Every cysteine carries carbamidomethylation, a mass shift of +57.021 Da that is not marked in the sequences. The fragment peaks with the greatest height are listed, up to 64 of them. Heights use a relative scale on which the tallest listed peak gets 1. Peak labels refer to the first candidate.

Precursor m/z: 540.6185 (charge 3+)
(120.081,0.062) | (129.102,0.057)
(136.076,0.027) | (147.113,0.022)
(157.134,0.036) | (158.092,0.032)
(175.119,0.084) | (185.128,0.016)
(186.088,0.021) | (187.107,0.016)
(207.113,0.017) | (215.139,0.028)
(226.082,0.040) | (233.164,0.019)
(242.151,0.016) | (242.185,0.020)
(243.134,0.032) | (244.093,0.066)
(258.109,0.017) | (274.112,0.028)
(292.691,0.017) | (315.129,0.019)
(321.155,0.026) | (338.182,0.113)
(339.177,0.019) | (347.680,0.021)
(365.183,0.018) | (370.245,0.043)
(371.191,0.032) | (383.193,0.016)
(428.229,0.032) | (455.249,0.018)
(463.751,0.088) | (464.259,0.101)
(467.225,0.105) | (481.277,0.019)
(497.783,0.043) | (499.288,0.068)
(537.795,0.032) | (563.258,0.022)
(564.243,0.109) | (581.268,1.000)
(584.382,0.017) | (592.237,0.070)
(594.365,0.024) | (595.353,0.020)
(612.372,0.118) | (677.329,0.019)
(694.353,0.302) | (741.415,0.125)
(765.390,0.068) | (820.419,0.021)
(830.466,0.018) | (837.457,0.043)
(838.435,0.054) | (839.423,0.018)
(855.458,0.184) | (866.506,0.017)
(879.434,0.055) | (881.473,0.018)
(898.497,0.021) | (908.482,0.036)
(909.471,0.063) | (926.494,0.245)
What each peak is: immonium Y 136.076, internal-AI-CO 157.134, y1-NH3 158.092, y1 175.119, internal-AI 185.128, internal-NA 186.088, internal-EI-CO 215.139, internal-EN-H2O 226.082, internal-LQ 242.151, b2 242.185, internal-EI 243.134, internal-EN 244.093, internal-QE 258.109, internal-ENA 315.129, y2-NH3 321.155, y2 338.182, y5++ 347.680, b3 370.245, internal-LQE 371.191, b7++ 428.229, b8++ 463.751, y3 467.225, b4-H2O 481.277, b4 499.288, y4-H2O 563.258, y4-NH3 564.243, y4 581.268, b5-H2O 594.365, b5 612.372, y5-NH3 677.329, y5 694.353, b6 741.415, y6 765.390, b7-NH3 838.435, b7 855.458, y7 879.434, a8 898.497, b8-H2O 908.482, b8-NH3 909.471, b8 926.494
Proposed sequence: KLQEIENAINEYR
Conf.: almost certain, 99%
Not ruled out: n/a
Modified residues: none
Elemental formula: C70H114N20O24
Calculated mass: 1618.8315 Da
Mass error: +1.3 ppm
Bond coverage: 11 of 12
Precursor neutral mass: 1618.834 Da

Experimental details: Sample details: run type: standard. Fragment ions were generated by HCD. Sample: chemically synthesised peptides.